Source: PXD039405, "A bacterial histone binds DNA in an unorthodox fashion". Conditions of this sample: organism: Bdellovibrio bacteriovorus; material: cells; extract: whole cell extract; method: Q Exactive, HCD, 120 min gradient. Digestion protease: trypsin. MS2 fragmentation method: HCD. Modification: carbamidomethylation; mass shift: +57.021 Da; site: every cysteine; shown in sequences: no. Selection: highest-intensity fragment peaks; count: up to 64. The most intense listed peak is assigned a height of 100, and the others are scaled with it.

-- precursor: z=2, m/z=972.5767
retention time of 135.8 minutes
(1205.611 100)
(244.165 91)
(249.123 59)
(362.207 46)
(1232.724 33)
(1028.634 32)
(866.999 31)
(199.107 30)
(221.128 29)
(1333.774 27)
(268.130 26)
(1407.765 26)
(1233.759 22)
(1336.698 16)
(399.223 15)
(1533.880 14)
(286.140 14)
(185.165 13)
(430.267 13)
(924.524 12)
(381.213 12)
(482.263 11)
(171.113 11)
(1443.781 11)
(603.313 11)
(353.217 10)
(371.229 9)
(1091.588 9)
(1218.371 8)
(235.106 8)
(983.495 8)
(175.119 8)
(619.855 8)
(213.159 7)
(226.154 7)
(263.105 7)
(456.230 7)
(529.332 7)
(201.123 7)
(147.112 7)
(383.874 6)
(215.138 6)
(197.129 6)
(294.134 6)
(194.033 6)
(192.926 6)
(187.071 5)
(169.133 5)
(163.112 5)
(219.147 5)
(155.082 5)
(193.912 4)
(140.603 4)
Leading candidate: LVPTSLTGFSSLVLVSVPK (secure, 99%)
PTMs: none
Matched intensity: 35%
From protein: Sugar ABC transporter substrate-binding protein (B9G79_08760, A0A1Z3N887)
Residues: 540-558
Taxon: Bdellovibrio bacteriovorus
Precursor neutral mass: 1943.139 Da
Order taken from the database: L1-V2, P3-T4, S5-L6, G8-F9, S10-L14, S16-V17
Assignments: y1 at 147.112, a2 at 185.165, b2 at 213.159, y2-H2O at 226.154, y2 at 244.165, internal-PTS-H2O at 268.130, internal-PTS at 286.140, internal-PTSL at 399.223, y4 at 430.267, y5 at 529.332, y10 at 1028.634, y12 at 1232.724, y13 at 1333.774, y15 at 1533.880